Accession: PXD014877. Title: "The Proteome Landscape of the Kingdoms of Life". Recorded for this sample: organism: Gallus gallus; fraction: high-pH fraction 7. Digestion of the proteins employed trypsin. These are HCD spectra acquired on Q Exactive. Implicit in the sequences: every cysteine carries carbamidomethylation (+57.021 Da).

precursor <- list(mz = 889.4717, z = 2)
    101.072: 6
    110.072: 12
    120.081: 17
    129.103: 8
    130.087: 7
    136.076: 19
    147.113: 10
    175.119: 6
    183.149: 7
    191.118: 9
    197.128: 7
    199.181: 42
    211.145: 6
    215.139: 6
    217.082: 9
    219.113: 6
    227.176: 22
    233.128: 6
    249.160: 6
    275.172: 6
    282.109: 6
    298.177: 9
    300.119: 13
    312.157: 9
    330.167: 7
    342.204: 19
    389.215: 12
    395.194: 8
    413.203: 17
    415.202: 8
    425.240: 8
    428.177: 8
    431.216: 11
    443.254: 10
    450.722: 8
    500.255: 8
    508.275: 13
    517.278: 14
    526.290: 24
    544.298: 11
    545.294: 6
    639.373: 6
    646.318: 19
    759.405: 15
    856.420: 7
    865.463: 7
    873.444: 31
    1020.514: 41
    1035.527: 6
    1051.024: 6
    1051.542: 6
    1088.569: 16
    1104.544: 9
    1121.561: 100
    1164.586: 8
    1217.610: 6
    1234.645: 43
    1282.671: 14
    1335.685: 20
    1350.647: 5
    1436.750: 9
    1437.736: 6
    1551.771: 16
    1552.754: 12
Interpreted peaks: 101.072 is Q immonium, 120.081 is F immonium, 129.103 is y1-H2O, 130.087 is y1-NH3, 147.113 is y1, 197.128 is internal TI-H2O, 199.181 is a2, 215.139 is internal TI, 217.082 is internal DT, 227.176 is b2, 275.172 is y3, 312.157 is internal LDT-H2O, 330.167 is internal LDT, 342.204 is b3, 389.215 is y4, 425.240 is b4-H2O, 431.216 is internal LDTT, 443.254 is b4, 517.278 is y5, 526.290 is b5-H2O, 544.298 is b5, 639.373 is b6-H2O, 646.318 is y6, 759.405 is y7, 856.420 is y8-NH3, 873.444 is y8, 1020.514 is y9, 1104.544 is y10-NH3, 1121.561 is y10, 1217.610 is y11-NH3, 1234.645 is y11, 1335.685 is y12, 1436.750 is y13, 1551.771 is y14
Suggested sequence: LLDTTITFNLEQNGAK [0.99]
Modified residues: none
Chemical formula: C78H128N20O27
Calculated mass: 1776.9258 Da
Precursor error: +1.7 ppm
Matched intensity: 69%
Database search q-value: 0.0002
Stretches of unproven order: G14-A15